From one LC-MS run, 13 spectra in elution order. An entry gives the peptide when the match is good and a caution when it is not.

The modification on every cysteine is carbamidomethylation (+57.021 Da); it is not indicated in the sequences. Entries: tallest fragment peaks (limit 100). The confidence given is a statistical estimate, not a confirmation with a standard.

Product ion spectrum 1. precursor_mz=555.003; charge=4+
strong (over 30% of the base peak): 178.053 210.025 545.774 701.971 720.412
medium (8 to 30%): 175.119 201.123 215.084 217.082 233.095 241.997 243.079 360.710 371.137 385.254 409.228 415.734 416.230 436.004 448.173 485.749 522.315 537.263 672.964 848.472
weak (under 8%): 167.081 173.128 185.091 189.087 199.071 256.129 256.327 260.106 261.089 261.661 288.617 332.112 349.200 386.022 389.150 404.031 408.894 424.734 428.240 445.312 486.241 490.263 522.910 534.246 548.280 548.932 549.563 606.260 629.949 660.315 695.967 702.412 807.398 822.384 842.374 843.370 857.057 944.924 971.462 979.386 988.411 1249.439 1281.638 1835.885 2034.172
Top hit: ISEDETERN[Deamidated]GDDGTHDKGLK
Probability: 0.75
Competing matches: none of these, probability 0.25
Peaks accounted for:
445.312	y4+
349.200	y6++
428.240	y8++
485.749	y9++
822.384	y15++
629.949	y17+++
672.964	y18+++
701.971	y19+++
201.123	b2+
979.386	b18++
173.128	a2+

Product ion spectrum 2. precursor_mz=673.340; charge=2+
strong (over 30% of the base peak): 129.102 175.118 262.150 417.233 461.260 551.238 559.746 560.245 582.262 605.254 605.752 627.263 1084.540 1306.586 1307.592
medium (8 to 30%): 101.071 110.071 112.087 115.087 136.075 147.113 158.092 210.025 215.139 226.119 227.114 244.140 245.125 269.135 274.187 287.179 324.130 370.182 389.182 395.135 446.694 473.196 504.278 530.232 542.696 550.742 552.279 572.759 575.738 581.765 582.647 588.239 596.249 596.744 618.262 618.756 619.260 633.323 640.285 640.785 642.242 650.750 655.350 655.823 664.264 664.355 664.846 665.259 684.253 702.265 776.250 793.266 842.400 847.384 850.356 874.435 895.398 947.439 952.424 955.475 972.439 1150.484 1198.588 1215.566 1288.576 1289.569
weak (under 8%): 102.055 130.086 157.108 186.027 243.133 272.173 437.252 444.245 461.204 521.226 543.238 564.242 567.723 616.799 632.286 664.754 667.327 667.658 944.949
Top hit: LERENAELESR
Probability: 0.99
Modifications: none
Peptide ends: one end was not made by the enzyme
Residues whose order the peaks leave open: E4-A6
Peaks accounted for:
175.118	y1+
262.150	y2+
504.278	y4+
633.323	y5+
947.439	y8+
552.279	y9++
616.799	y10++
243.133	b2+
842.400	b7+
955.475	b8+
1084.540	b9+
157.108	y1-H2O+
158.092	y1-NH3+
244.140	y2-H2O+
245.125	y2-NH3+
1215.566	y10-NH3+
215.139	a2+
102.055	Imm-E
112.087	Imm-R-NH3

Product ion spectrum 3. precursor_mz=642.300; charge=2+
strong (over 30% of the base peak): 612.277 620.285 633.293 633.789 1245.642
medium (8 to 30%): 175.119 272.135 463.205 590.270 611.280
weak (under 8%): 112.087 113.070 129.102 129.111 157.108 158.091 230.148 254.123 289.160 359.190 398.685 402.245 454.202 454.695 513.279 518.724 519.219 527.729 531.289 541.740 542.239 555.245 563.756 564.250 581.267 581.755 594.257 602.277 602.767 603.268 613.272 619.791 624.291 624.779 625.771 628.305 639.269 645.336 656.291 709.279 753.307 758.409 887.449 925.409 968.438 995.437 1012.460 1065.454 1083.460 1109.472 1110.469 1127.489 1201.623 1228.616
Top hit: TKEEINELNR and a calcium ion in place of two protons (+37.947 Da), position not fixed by the fragments
Probability: 0.90
Peaks accounted for:
175.119	y1+
289.160	y2+
402.245	y3+
531.289	y4+
645.336	y5+
758.409	y6+
925.409	y7+
463.205	y7++
527.729	y8++
230.148	b2+
359.190	b3+
639.269	b5+
753.307	b6+
995.437	b8+
1109.472	b9+
555.245	b9++
157.108	y1-H2O+
158.091	y1-NH3+
272.135	y2-NH3+
513.279	y4-H2O+
628.305	y5-NH3+
454.202	y7-H2O++
454.695	y7-NH3++
518.724	y8-H2O++
519.219	y8-NH3++
633.293	precursor-H2O++
633.789	precursor-NH3++
112.087	Imm-R-NH3
1110.469	b9+ isotope

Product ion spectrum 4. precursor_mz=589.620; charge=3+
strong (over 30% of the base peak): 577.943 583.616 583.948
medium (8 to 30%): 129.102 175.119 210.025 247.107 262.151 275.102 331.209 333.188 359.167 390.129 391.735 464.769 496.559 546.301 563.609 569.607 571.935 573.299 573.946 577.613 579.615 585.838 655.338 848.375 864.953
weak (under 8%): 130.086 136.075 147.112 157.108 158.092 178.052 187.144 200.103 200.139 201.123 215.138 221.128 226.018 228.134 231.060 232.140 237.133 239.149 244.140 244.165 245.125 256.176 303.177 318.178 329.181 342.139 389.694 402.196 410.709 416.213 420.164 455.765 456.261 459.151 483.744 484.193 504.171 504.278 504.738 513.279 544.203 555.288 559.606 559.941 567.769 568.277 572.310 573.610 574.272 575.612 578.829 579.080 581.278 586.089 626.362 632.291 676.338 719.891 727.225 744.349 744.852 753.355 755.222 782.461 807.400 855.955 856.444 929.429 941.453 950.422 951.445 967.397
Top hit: VRQLERENAELESR with a calcium ion in place of two protons (+37.947 Da); the site is not settled
Probability: 0.90
Peaks accounted for:
175.119	y1+
262.151	y2+
504.278	y4+
256.176	b2+
626.362	b5+
782.461	b6+
391.735	b6++
456.261	b7++
513.279	b8++
632.291	b10++
753.355	b12++
157.108	y1-H2O+
158.092	y1-NH3+
244.140	y2-H2O+
245.125	y2-NH3+
420.164	y7-NH3++
484.193	y8-H2O++
239.149	b2-NH3+
744.349	b12-H2O++
583.616	precursor-H2O+++
583.948	precursor-NH3+++
744.852	b12-H2O++ isotope

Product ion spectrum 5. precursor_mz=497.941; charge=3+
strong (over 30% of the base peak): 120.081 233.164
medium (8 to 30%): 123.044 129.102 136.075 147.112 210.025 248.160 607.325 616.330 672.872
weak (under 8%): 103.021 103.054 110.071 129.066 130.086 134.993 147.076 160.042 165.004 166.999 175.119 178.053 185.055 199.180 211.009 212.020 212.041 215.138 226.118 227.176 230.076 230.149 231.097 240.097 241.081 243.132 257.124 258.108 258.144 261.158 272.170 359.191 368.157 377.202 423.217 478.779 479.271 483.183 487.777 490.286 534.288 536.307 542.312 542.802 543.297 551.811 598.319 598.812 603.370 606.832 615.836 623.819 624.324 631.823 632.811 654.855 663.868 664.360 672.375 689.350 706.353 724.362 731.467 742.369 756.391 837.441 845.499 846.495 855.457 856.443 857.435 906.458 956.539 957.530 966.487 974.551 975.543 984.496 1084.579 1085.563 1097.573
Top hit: FLEQQN[Deamidated]KLLETK
Probability: 0.95
Competing matches: FLEQQ[Deamidated]NKLLETK, probability 0.05
Modifications: deamidation on N6
Residues whose order the peaks leave open: none
Peaks accounted for under the best match:
147.112	y1+
248.160	y2+
377.202	y3+
490.286	y4+
603.370	y5+
731.467	y6+
846.495	y7+
974.551	y8+
487.777	y8++
551.811	y9++
616.330	y10++
672.872	y11++
261.158	b2+
129.102	y1-H2O+
130.086	y1-NH3+
230.149	y2-H2O+
359.191	y3-H2O+
956.539	y8-H2O+
957.530	y8-NH3+
478.779	y8-H2O++
479.271	y8-NH3++
542.802	y9-H2O++
543.297	y9-NH3++
607.325	y10-H2O++
663.868	y11-H2O++
233.164	a2+
199.180	internal-LL-CO
215.138	internal-LE-CO
227.176	internal-LL
231.097	internal-ET
240.097	internal-EQ-H2O
243.132	internal-LE
257.124	internal-QQ
258.108	internal-EQ
120.081	Imm-F

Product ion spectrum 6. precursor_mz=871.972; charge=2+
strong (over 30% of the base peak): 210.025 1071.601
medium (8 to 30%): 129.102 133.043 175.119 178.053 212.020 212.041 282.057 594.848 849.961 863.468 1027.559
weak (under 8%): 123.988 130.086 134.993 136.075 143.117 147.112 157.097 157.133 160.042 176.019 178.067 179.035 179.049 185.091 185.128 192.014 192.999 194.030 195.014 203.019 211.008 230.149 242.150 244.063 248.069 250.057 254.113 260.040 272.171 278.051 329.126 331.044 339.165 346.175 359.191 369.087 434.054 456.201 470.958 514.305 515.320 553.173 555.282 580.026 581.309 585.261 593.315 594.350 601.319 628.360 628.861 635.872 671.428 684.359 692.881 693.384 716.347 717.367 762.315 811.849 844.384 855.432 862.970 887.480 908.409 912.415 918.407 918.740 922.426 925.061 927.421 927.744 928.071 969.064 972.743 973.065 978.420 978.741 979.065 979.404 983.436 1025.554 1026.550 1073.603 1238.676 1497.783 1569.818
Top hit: TKEEIN[Deamidated]ELNRVIQR
Probability: 0.80
Competing matches: none of these, probability 0.20
Peaks accounted for:
175.119	y1+
671.428	y5+
514.305	y8++
628.360	y10++
692.881	y11++
230.149	b2+
359.191	b3+
601.319	b5+
716.347	b6+
1238.676	y10-NH3+
684.359	y11-NH3++
862.970	precursor-H2O++
863.468	precursor-NH3++
628.861	y10++ isotope
693.384	y11++ isotope

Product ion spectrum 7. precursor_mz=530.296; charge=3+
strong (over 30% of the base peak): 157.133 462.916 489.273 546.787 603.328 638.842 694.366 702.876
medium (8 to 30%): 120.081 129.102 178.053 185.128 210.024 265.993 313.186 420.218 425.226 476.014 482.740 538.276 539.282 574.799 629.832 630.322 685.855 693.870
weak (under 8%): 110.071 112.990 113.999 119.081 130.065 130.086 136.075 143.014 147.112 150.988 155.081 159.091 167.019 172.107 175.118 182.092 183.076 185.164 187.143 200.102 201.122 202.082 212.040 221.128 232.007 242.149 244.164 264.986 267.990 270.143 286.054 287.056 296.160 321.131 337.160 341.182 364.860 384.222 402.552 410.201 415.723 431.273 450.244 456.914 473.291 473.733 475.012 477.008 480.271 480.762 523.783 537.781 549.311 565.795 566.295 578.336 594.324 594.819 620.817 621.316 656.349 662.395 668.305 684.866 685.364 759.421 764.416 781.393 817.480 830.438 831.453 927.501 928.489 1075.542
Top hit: AIQALN[Deamidated]GRWFAGRK
Probability: 0.99
Modifications: deamidation on N6
Residues whose order the peaks leave open: G7-R8, A11-R13
Peaks accounted for:
147.112	y1+
431.273	y4+
578.336	y5+
764.416	y6+
489.273	y8++
546.787	y9++
603.328	y10++
638.842	y11++
702.876	y12++
759.421	y13++
185.128	b2+
313.186	b3+
384.222	b4+
129.102	y1-H2O+
130.086	y1-NH3+
172.107	y3-NH3++
480.762	y8-NH3++
1075.542	y9-NH3+
538.276	y9-NH3++
594.819	y10-NH3++
694.366	y12-NH3++
296.160	b3-NH3+
594.324	b6-H2O+
157.133	a2+
200.102	internal-QA
242.149	internal-IQ
120.081	Imm-F
159.091	Imm-W

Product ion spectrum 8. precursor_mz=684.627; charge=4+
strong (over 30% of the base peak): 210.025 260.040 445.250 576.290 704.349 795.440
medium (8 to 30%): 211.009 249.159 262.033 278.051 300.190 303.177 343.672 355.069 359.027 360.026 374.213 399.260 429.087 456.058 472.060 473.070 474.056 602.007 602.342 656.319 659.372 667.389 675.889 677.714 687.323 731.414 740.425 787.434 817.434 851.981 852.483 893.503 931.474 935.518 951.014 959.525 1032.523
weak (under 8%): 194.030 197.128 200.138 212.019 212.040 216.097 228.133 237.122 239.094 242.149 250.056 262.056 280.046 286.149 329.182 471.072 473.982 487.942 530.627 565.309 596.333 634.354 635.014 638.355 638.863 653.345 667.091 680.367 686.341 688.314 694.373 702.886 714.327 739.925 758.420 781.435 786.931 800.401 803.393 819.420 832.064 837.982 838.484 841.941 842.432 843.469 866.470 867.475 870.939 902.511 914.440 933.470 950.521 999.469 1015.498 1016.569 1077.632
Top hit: SVLVKQTIAHQQQQLTNLQMAAQR with an M+1 precursor
Probability: 0.99
Modifications: none
Residues whose order the peaks leave open: S1-L3, K5-I8, A9-H10, Q23-R24
Peaks accounted for:
303.177	y2+
374.213	y3+
445.250	y4+
576.290	y5+
704.349	y6+
817.434	y7+
931.474	y8+
1032.523	y9+
933.470	y16++
300.190	b3+
399.260	b4+
1077.632	b10+
731.414	b13++
487.942	b13+++
795.440	b14++
530.627	b14+++
851.981	b15++
902.511	b16++
602.007	b16+++
959.525	b17++
677.714	b18+++
286.149	y2-NH3+
687.323	y6-NH3+
800.401	y7-NH3+
914.440	y8-NH3+
1015.498	y9-NH3+
786.931	b14-NH3++
843.469	b15-NH3++
893.503	b16-H2O++
950.521	b17-H2O++
951.014	b17-NH3++
200.138	internal-NL-CO
216.097	internal-TN
228.133	internal-NL
242.149	internal-QL
329.182	internal-LTN
602.342	b16+++ isotope
787.434	b14-NH3++ isotope
852.483	b15++ isotope

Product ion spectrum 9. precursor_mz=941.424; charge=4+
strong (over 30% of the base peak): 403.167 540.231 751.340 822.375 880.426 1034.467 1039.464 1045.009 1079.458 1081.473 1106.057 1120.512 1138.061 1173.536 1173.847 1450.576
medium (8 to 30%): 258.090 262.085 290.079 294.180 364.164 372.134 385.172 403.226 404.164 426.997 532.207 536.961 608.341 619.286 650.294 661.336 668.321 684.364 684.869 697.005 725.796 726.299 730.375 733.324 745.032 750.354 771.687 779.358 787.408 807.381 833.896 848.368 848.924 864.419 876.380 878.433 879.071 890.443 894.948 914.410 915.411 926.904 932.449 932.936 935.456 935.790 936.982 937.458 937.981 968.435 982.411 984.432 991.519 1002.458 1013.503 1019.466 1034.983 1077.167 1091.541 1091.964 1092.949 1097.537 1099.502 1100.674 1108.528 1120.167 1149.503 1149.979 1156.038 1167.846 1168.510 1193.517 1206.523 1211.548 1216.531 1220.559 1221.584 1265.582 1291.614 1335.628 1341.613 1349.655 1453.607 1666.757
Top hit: LECEINTYRGLLDSEDCKLPCNPCATTNACGK with an M+3 precursor
Probability: 0.75
Competing matches: LECEIN[Deamidated]TYRGLLDSEDCKLPCNPCATTNACGK with an M+2 precursor, probability 0.15
Peaks accounted for under the best match:
364.164	y3+
650.294	y6+
751.340	y7+
822.375	y8+
982.411	y9+
1079.458	y10+
540.231	y10++
1193.517	y11+
1450.576	y13+
725.796	y13++
1091.964	y19++
403.167	b3+
532.207	b4+
1349.655	b11+
733.324	y7-H2O+
372.134	internal-PCN
726.299	y13++ isotope

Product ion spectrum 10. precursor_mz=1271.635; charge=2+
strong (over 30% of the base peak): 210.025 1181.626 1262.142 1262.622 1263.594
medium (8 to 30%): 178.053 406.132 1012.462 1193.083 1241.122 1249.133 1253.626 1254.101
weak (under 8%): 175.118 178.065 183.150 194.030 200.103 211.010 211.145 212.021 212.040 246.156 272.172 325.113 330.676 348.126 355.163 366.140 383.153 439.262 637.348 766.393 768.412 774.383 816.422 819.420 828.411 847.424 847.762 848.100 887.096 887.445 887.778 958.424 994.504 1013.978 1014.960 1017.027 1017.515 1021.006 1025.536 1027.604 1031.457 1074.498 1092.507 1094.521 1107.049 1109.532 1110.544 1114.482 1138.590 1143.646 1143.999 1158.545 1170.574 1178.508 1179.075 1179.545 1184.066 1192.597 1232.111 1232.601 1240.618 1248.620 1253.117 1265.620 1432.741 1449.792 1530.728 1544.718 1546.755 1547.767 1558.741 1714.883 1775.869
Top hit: AQYEALVETN[Deamidated]RRDVEEWYIR with an M+1 precursor
Probability: 0.75
Competing matches: none of these, probability 0.25
Peaks accounted for:
175.118	y1+
637.348	y4+
766.393	y5+
994.504	y7+
1109.532	y8+
1265.620	y9+
819.420	y12++
1025.536	y16++
200.103	b2+
1432.741	b12+
1547.767	b13+
774.383	b13++
1775.869	b15+
1184.066	b19++
1092.507	y8-NH3+
1248.620	y9-NH3+
1017.027	y16-NH3++
1530.728	b13-NH3+
1262.142	precursor-H2O++
1262.622	precursor-NH3++
1110.544	y8+ isotope

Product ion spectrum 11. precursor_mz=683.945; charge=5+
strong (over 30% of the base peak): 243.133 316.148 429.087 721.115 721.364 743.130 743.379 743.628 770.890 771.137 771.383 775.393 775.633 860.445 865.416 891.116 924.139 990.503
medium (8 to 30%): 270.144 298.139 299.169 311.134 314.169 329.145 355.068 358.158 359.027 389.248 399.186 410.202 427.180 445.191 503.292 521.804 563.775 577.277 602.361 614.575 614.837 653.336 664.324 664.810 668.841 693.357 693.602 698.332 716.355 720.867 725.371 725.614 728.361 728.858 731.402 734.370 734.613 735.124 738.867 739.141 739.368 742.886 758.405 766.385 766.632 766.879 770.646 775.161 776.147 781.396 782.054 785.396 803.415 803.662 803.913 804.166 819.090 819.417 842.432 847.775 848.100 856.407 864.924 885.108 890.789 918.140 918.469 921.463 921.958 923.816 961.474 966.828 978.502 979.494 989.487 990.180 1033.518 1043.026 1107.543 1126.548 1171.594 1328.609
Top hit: SDLEAQVESLKEELICLKSN[Deamidated]HEEEVNTLR with an M+2 precursor
Probability: 0.90
Modifications: deamidation on N20
Residues whose order the peaks leave open: S1-L3, S19-N20, T27-R29
Peaks accounted for:
389.248	y3+
503.292	y4+
602.361	y5+
731.402	y6+
860.445	y7+
989.487	y8+
1126.548	y9+
563.775	y9++
1328.609	y11+
664.810	y11++
728.858	y12++
785.396	y13++
865.416	y14++
577.277	y14+++
921.958	y15++
978.502	y16++
1043.026	y17++
1107.543	y18++
1171.594	y19++
781.396	y19+++
819.090	y20+++
848.100	y21+++
891.116	y22+++
924.139	y23+++
966.828	y24+++
990.503	y25+++
1033.518	y26+++
316.148	b3+
445.191	b4+
979.494	b17++
842.432	y7-H2O+
856.407	y14-H2O++
298.139	b3-H2O+
427.180	b4-H2O+
311.134	internal-EAQ-H2O
314.169	internal-LEA
329.145	internal-EAQ
819.417	y20+++ isotope

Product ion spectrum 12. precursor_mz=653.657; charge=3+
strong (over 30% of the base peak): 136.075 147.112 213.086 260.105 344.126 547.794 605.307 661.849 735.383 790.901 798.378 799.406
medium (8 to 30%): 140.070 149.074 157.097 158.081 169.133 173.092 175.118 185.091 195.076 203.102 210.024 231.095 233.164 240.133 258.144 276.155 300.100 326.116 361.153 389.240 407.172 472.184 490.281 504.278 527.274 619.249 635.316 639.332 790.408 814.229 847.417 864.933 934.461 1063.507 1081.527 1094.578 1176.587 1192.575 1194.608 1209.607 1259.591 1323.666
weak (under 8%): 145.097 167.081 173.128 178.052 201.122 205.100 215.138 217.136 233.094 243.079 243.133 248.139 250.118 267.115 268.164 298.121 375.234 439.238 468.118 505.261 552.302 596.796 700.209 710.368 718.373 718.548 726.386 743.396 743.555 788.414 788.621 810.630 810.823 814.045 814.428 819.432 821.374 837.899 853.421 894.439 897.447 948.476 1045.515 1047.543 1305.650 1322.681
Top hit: ETMQFLN[Deamidated]DRLASYLEK
Probability: 0.99
Modifications: deamidation on N7
Residues whose order the peaks leave open: E1-T2, R9-L10
Peaks accounted for:
147.112	y1+
276.155	y2+
389.240	y3+
552.302	y4+
639.332	y5+
710.368	y6+
490.281	y8++
1094.578	y9+
547.794	y9++
1209.607	y10+
605.307	y10++
1322.681	y11+
661.849	y11++
735.383	y12++
799.406	y13++
864.933	y14++
231.095	b2+
258.144	y2-H2O+
1192.575	y10-NH3+
596.796	y10-NH3++
790.408	y13-H2O++
790.901	y13-NH3++
213.086	b2-H2O+
344.126	b3-H2O+
472.184	b4-H2O+
619.249	b5-H2O+
203.102	a2+
205.100	internal-TM-CO
215.138	internal-LE-CO
233.094	internal-TM
243.133	internal-LE
260.105	internal-MQ
361.153	internal-TMQ
407.172	internal-MQF
136.075	Imm-Y

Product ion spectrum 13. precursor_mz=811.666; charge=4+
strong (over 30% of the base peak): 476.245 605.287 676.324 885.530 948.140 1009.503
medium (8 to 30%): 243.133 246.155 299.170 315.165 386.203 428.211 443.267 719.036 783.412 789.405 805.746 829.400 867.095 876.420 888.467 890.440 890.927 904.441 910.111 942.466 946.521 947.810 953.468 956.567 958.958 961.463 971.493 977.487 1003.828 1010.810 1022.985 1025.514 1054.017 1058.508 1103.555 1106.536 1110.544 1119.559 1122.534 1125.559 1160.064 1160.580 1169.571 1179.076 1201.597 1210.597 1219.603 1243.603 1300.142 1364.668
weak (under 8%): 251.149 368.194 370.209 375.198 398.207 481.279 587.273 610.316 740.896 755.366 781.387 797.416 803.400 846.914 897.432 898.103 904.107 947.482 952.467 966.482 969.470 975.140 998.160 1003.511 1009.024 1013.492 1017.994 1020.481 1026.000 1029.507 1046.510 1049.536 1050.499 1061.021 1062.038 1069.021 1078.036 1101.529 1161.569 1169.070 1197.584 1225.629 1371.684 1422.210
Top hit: TVNALEIELQAQHSMRNSLESTLAETEAR with an M+2 precursor
Probability: 0.80
Competing matches: TVNALEIELQAQHSMRN[Deamidated]SLESTLAETEAR with an M+1 precursor, probability 0.05; none of these, probability 0.15
Peaks accounted for under the best match:
246.155	y2+
375.198	y3+
476.245	y4+
605.287	y5+
676.324	y6+
789.405	y7+
977.487	y9+
1106.536	y10+
1219.603	y11+
610.316	y11++
315.165	b3+
386.203	b4+
587.273	y5-H2O+
1201.597	y11-H2O+
368.194	b4-H2O+
481.279	b5-H2O+
299.170	internal-NAL
428.211	internal-NALE

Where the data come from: Organisms in this study: Homo sapiens and Mus musculus. Protease for the digest: trypsin. The experiment used Q Exactive as its mass spectrometer.